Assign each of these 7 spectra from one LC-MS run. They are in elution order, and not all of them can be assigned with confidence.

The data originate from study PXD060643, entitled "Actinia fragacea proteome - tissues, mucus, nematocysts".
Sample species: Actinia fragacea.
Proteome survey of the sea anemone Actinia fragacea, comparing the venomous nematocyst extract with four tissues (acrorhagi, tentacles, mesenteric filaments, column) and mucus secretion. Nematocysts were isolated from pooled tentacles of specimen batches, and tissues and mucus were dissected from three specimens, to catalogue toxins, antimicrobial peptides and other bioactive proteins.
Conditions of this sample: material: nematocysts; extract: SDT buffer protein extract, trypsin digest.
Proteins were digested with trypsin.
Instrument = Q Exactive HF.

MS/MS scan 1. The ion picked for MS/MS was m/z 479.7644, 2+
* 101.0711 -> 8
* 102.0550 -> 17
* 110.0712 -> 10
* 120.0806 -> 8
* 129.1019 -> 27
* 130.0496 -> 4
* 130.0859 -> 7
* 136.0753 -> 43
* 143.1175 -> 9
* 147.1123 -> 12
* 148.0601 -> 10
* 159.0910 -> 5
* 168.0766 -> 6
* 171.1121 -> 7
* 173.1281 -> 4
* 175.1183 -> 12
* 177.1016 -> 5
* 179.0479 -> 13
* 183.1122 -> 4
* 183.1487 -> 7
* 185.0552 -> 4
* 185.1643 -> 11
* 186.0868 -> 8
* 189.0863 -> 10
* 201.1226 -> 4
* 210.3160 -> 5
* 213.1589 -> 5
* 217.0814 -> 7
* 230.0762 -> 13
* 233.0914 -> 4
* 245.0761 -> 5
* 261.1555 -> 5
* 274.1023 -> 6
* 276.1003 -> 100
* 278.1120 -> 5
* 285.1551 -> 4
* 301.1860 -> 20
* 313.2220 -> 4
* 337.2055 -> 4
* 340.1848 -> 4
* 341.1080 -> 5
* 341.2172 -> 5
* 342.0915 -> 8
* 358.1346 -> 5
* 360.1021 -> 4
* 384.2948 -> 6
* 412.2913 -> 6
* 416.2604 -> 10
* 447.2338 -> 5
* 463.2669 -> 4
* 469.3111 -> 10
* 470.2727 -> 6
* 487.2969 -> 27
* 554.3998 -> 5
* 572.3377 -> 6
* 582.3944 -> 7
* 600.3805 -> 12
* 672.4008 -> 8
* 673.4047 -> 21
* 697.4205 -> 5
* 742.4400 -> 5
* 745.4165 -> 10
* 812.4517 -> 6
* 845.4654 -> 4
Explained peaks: 102.0550 is E immonium, 130.0496 is y1-H2O+, 148.0601 is y1+, 245.0761 is y2-NH3+, 313.2220 is b3+, 360.1021 is y3-NH3+, 384.2948 is a4+, 412.2913 is b4+, 469.3111 is b5+, 554.3998 is a6+, 582.3944 is b6+, 697.4205 is b7+
Suggested sequence: KIAVGIDNE
Reliability: 0.90
Close rivals: -

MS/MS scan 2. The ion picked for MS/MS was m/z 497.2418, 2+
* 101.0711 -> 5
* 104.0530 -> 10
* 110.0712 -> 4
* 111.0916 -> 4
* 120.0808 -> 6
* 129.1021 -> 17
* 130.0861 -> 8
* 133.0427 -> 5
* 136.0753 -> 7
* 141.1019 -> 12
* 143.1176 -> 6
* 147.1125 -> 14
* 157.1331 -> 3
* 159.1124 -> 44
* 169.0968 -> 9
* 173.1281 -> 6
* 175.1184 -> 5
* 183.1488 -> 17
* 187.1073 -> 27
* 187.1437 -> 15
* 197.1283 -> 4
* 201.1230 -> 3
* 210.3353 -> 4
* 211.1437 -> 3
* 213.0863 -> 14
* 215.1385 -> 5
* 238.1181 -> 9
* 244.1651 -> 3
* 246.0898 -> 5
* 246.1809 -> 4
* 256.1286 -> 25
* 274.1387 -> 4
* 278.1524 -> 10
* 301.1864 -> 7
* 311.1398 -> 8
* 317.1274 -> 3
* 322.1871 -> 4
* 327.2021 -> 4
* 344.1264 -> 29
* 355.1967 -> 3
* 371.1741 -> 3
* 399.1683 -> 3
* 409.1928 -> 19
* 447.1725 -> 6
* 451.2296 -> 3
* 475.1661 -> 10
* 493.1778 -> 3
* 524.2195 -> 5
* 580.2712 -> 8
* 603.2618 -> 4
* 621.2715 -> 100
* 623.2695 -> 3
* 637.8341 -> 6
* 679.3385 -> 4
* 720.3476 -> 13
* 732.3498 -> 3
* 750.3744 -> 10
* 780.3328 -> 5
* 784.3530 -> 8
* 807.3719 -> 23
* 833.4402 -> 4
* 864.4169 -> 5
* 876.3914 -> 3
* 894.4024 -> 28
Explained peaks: 104.0530 is M immonium, 129.1021 is y1-H2O+, 130.0861 is y1-NH3+, 147.1125 is y1+, 159.1124 is a2+, 169.0968 is b2-H2O+, 187.1073 is b2+, 197.1283 is internal-VP, 213.0863 is internal-PD, 256.1286 is b3-H2O+, 274.1387 is b3+, 278.1524 is y2+, 311.1398 is y5++, 344.1264 is internal-PDM, 355.1967 is b4-H2O+, 409.1928 is y3+, 475.1661 is internal-PDMM, 524.2195 is y4+, 603.2618 is y5-H2O+, 621.2715 is y5+, 807.3719 is y7+, 876.3914 is y8-H2O+, 894.4024 is y8+
Suggested sequence: VSSVPDMMK
Reliability: 0.99
Close rivals: -

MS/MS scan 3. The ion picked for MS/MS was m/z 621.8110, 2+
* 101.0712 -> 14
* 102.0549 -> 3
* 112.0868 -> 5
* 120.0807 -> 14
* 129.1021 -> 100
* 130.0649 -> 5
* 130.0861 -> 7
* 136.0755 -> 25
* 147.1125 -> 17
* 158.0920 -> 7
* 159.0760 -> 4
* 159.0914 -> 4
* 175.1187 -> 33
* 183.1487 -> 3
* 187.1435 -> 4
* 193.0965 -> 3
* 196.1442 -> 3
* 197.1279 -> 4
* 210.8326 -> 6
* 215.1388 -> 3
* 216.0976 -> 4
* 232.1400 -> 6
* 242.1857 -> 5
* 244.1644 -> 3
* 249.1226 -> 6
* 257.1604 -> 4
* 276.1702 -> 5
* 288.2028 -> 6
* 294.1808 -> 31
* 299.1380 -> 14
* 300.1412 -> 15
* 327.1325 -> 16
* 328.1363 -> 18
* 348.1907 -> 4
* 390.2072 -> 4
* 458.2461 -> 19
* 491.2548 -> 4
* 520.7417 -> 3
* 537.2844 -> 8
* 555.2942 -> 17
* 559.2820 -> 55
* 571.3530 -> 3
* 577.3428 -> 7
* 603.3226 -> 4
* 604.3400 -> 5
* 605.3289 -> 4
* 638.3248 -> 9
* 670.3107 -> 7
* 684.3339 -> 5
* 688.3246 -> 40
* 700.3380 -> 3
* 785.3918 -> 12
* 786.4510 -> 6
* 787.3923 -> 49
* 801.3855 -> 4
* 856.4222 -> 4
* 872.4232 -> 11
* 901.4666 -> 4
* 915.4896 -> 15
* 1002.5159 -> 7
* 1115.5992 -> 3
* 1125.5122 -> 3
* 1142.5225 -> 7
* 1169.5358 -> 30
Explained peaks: 102.0549 is E immonium, 112.0868 is R-NH3 immonium, 158.0920 is y1-NH3+, 175.1187 is y1+, 458.2461 is y8++, 537.2844 is b5-H2O+, 555.2942 is b5+, 559.2820 is y5+, 670.3107 is y6-H2O+, 684.3339 is b6+, 688.3246 is y6+, 787.3923 is y7+, 915.4896 is y8+
Suggested sequence: C[Pyro-carbamidomethyl]AIKVEPSAER
Reliability: 0.70
Close rivals: -

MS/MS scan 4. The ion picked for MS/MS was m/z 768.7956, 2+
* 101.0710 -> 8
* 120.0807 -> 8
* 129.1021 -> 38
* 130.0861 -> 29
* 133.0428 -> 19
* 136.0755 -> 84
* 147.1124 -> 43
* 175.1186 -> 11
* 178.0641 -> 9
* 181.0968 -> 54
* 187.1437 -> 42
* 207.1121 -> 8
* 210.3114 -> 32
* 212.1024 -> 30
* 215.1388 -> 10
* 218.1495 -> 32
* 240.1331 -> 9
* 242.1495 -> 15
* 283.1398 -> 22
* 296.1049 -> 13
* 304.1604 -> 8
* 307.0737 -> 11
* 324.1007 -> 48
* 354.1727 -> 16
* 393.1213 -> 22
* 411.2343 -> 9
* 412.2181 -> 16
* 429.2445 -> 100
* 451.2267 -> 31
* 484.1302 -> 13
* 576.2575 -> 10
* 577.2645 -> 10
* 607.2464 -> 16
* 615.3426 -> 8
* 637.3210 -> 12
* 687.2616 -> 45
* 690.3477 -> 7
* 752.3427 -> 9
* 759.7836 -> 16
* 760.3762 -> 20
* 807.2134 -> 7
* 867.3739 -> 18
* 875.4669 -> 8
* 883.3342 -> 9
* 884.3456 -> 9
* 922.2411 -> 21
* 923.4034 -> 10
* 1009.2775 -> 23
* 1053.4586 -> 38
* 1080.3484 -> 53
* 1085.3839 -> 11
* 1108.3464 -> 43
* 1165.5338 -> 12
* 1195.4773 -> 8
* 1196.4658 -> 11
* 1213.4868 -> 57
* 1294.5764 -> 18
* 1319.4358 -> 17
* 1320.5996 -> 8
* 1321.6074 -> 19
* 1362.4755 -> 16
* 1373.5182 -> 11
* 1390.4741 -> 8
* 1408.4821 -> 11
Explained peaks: 129.1021 is y1-H2O+, 130.0861 is y1-NH3+, 133.0428 is C(cam) immonium, 136.0755 is Y immonium, 147.1124 is y1+, 212.1024 is internal-PN, 218.1495 is y2+, 283.1398 is internal-PNA, 296.1049 is a2+, 324.1007 is b2+, 411.2343 is y4-H2O+, 412.2181 is y4-NH3+, 429.2445 is y4+, 484.1302 is b3+, 607.2464 is y10++, 615.3426 is y6+, 687.2616 is y11++, 759.7836 is prec-H2O++, 867.3739 is y8+, 922.2411 is b6+, 1009.2775 is b7+, 1053.4586 is y9+, 1080.3484 is a8+, 1108.3464 is b8+, 1195.4773 is y10-H2O+, 1196.4658 is y10-NH3+, 1213.4868 is y10+, 1319.4358 is b10+, 1362.4755 is a11+, 1373.5182 is y11+, 1390.4741 is b11+
Suggested sequence: YC[Carbamidomethyl]C[Carbamidomethyl]WDDSVPNAK with a sodium ion in place of a proton (+21.982 Da); the site is not settled
Reliability: 0.90
Close rivals: -

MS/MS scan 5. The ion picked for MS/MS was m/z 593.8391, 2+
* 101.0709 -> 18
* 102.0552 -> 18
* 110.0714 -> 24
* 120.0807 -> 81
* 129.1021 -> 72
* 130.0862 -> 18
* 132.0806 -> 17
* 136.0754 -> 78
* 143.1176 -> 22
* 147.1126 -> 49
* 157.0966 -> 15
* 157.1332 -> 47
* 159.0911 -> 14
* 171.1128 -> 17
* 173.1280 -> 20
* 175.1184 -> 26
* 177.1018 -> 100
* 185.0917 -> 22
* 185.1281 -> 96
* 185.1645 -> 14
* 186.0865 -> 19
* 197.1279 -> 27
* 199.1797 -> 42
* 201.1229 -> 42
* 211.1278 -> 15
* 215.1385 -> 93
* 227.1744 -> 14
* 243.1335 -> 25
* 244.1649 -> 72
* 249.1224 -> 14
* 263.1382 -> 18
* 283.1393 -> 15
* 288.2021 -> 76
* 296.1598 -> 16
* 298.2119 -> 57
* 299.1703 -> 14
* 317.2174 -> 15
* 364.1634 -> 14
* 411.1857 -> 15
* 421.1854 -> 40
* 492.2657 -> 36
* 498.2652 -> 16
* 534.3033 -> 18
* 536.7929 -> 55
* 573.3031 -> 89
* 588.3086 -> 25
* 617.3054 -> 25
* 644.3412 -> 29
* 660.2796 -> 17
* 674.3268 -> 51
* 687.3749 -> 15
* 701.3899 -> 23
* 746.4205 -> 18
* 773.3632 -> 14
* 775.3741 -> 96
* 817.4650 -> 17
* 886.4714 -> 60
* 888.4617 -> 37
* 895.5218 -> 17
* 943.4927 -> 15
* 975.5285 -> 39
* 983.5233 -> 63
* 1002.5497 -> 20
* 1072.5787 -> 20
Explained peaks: 129.1021 is y1-H2O+, 130.0862 is y1-NH3+, 147.1126 is y1+, 157.1332 is a2+, 185.1281 is b2+, 298.2119 is b3+, 364.1634 is y3+, 421.1854 is y4+, 492.2657 is y10-H2O++, 536.7929 is y11++, 617.3054 is y6+, 674.3268 is y7+, 775.3741 is y8+, 888.4617 is y9+, 983.5233 is y10-H2O+, 1072.5787 is y11+
Suggested sequence: LALITGPVGC[Carbamidomethyl]GK via the M+1 peak
Reliability: 0.99
Close rivals: -

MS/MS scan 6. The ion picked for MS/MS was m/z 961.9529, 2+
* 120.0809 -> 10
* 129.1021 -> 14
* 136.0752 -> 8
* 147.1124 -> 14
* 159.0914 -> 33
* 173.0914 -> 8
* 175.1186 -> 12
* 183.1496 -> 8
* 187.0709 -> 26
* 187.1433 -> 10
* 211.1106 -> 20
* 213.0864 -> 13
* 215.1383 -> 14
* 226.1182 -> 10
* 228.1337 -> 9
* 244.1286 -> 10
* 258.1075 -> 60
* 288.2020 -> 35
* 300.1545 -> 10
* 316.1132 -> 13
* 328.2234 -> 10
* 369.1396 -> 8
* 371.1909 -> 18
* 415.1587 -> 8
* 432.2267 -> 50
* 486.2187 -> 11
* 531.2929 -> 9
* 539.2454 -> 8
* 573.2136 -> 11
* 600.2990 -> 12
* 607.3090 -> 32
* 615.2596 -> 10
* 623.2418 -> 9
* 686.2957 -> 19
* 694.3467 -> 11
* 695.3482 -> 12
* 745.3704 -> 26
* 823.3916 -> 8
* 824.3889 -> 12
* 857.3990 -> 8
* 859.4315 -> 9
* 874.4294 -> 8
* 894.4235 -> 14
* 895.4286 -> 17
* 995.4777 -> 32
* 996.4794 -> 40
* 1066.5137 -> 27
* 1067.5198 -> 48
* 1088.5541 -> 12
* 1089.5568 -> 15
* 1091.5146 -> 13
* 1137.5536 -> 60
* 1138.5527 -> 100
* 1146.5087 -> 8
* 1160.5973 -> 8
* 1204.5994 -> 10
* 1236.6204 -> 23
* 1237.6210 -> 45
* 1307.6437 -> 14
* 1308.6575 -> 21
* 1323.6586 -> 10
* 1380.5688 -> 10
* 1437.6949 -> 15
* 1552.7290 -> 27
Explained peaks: 136.0752 is Y immonium, 175.1186 is y1+, 187.0709 is b2+, 258.1075 is b3+, 288.2020 is y2+, 371.1909 is b4+, 486.2187 is b5+, 615.2596 is b6+, 686.2957 is b7+, 695.3482 is y5+, 824.3889 is y6+, 895.4286 is y7+, 996.4794 is y8+, 1067.5198 is y9+, 1138.5527 is y10+, 1237.6210 is y11+, 1308.6575 is y12+, 1437.6949 is y13+, 1552.7290 is y14+
Suggested sequence: DAALDEAVAATAEYQ[Deamidated]DLR
Reliability: 0.55
Close rivals: -

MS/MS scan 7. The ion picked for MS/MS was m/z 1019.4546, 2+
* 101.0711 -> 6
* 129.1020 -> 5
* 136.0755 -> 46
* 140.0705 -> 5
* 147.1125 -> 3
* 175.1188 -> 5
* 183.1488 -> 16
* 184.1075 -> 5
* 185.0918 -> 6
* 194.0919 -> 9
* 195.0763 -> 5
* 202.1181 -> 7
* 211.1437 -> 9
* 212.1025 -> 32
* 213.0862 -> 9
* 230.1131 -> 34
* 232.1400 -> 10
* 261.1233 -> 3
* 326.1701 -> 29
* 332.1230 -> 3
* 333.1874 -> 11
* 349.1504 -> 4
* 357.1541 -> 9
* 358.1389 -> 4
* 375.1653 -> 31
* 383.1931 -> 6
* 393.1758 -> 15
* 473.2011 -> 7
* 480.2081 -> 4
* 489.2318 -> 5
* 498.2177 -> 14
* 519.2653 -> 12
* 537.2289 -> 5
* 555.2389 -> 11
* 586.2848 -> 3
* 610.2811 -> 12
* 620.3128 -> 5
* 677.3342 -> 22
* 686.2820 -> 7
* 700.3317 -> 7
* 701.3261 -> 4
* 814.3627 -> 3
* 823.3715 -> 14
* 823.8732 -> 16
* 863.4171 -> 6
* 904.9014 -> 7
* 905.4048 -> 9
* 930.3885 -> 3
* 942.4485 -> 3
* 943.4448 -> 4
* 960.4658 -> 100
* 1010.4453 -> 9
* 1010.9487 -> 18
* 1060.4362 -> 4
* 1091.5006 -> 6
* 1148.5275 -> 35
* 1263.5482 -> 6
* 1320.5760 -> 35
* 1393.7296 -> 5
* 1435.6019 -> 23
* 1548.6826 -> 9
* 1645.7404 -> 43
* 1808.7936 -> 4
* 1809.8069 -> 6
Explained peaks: no assignments
Suggested sequence: no peptide assigned